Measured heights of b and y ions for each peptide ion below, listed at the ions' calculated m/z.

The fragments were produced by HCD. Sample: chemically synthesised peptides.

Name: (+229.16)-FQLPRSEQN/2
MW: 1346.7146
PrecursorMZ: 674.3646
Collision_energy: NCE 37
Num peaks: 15
133.061 10 y1+
261.119 7 y2+
377.239 41 b1+
436.271 28 b5++
479.787 7 b6++
505.297 78 b2+
544.309 59 b7++
608.338 41 b8++
618.381 100 b3+
633.295 2 y5+
715.434 4 b4+
730.348 26 y6+
843.432 13 y7+
971.490 20 y8+
1087.610 4 b7+

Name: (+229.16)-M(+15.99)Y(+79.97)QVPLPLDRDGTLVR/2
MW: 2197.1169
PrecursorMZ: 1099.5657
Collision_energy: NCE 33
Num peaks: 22
175.119 42 y1+
274.187 7 y2+
377.206 5 b1+
387.271 6 y3+
488.319 4 y4+
545.341 100 y5+
571.320 2 y10++
660.367 18 y6+
676.388 7 y12++
725.922 2 y13++
748.294 9 b3+
789.952 2 y14++
816.469 33 y7+
847.362 22 b4+
911.467 5 y15++
931.496 4 y8+
1012.510 5 b15++
1057.499 7 b6+
1141.632 12 y10+
1351.769 16 y12+
1382.663 7 b9+
1653.791 10 b11+

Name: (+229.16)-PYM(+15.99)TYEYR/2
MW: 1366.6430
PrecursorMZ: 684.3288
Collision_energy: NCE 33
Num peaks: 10
175.119 23 y1+
338.182 100 y2+
467.225 1 y3+
490.286 7 b2+
637.322 3 b3+
731.336 4 y5+
738.369 5 b4+
901.433 4 b5+
1030.475 17 b6+
1193.539 2 b7+

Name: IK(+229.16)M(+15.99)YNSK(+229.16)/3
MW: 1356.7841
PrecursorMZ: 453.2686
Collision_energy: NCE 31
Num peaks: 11
236.178 4 b2++
309.696 58 b3++
370.711 3 y4++
376.276 37 y1+
444.228 3 y5++
463.308 89 y2+
471.349 100 b2+
577.351 94 y3+
618.385 22 b3+
622.857 7 y6++
740.414 32 y4+

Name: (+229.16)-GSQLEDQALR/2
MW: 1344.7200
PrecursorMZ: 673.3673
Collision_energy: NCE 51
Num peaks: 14
175.119 86 y1+
287.192 22 b1+
288.203 9 y2+
359.240 7 y3+
374.224 35 b2+
487.299 32 y4+
502.282 100 b3+
602.326 6 y5+
615.366 30 b4+
731.368 2 y6+
744.409 15 b5+
844.452 2 y7+
859.436 27 b6+
987.494 2 b7+

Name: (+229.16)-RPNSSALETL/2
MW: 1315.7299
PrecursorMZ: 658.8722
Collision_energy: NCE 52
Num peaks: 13
132.102 82 y1+
233.150 60 y2+
386.219 98 b5++
386.271 100 b1+
421.738 45 b6++
478.280 9 b7++
483.324 12 b2+
542.801 3 b8++
597.367 11 b3+
684.399 8 b4+
771.431 50 b5+
842.468 32 b6+
955.552 5 b7+

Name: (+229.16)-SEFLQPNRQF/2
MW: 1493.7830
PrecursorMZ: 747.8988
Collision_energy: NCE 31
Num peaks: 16
166.086 3 y1+
294.145 2 y2+
317.202 22 b1+
446.245 32 b2+
450.246 6 y3+
593.313 37 b3+
601.330 50 b8++
661.342 44 y5+
665.359 27 b9++
706.397 46 b4+
789.400 16 y6+
834.456 100 b5+
902.484 16 y7+
1045.552 8 b7+
1049.553 29 y8+
1178.595 17 y9+

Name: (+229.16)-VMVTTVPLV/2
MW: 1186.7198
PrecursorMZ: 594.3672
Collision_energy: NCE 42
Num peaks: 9
118.086 8 y1+
231.170 49 y2+
328.223 53 y3+
329.239 68 b1+
460.279 100 b2+
559.348 75 b3+
660.395 87 b4+
761.443 83 b5+
860.511 12 b6+

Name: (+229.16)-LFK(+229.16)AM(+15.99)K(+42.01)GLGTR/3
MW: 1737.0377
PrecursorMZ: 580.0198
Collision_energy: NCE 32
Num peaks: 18
175.119 100 y1+
276.167 6 y2+
333.188 12 y3+
343.254 59 b1+
424.294 42 b3++
459.812 41 b4++
490.323 20 b2+
503.294 28 y5+
533.330 23 b5++
618.383 19 b6++
624.868 7 y9++
646.894 33 b7++
673.399 19 y6+
698.403 29 y10++
703.436 26 b8++
731.946 19 b9++
782.470 22 b10++
891.472 6 y8+

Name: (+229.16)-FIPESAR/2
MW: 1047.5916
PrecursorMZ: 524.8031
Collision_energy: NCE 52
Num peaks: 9
175.119 70 y1+
246.156 8 y2+
333.188 27 y3+
377.239 100 b1+
462.231 3 y4+
490.323 52 b2+
559.283 22 y5+
672.367 3 y6+
716.418 5 b4+

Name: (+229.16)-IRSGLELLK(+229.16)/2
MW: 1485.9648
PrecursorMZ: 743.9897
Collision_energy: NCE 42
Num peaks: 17
343.254 40 b1+
376.276 100 y1+
443.271 15 b6++
489.360 30 y2+
499.355 21 b2+
499.813 5 b7++
556.355 6 b8++
586.387 4 b3+
602.444 20 y3+
643.409 6 b4+
731.486 9 y4+
756.493 7 b5+
885.536 39 b6+
901.592 9 y6+
988.624 12 y7+
998.620 11 b7+
1111.704 10 b8+

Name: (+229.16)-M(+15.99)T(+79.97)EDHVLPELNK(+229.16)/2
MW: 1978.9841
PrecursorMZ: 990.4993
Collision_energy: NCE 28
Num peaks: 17
376.276 29 y1+
377.206 8 b1+
490.319 16 y2+
558.220 9 b2+
603.403 18 y3+
687.262 4 b3+
732.445 3 y4+
802.289 25 b4+
829.498 100 y5+
939.348 7 b5+
942.582 57 y6+
1038.417 14 b6+
1041.651 14 y7+
1151.500 16 b7+
1178.709 42 y8+
1293.736 10 y9+
1422.779 19 y10+